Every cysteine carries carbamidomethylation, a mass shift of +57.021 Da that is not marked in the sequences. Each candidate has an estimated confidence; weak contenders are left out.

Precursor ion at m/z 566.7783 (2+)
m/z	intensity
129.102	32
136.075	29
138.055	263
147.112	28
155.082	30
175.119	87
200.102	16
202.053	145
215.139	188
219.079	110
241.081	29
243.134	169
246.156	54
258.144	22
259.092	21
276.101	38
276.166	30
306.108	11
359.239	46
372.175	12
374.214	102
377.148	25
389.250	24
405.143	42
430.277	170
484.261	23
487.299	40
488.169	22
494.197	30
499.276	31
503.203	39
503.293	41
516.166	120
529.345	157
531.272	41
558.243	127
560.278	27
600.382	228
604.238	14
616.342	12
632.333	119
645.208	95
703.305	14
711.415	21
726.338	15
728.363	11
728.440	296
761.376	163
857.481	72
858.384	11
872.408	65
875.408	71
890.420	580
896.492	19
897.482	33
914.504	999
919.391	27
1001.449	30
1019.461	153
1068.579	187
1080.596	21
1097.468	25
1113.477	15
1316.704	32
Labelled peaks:
175.119  y1+
276.166  y2+
389.250  y3+
503.293  y4+
632.333  y5+
761.376  y6+
890.420  y7+
1019.461  y8+
243.134  b2+
372.175  b3+
872.408  y7-H2O+
1001.449  y8-H2O+
215.139  a2+
Proposed peptides:
- LEEEENLTR (very strong, 99%)
Modified residues: none | Chemical formula: C46H77N13O20 | Intensity explained: 29% | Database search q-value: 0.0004 | Species: Homo sapiens | Measured neutral mass: 1131.542 Da | Residues the ladder does not order: none

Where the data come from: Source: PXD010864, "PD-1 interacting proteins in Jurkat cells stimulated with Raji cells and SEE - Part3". The analysed material came from Homo sapiens. Conditions of this sample: strain: Jurkat T cells with Raji B cells; material: cell lysate; extract: Strep-Tactin affinity purification of PD-1 complexes. The peptides result from digestion with trypsin. Recorded on Orbitrap Fusion Lumos. Fragment peaks have been charge-reduced to 1+ wherever their charge could be determined.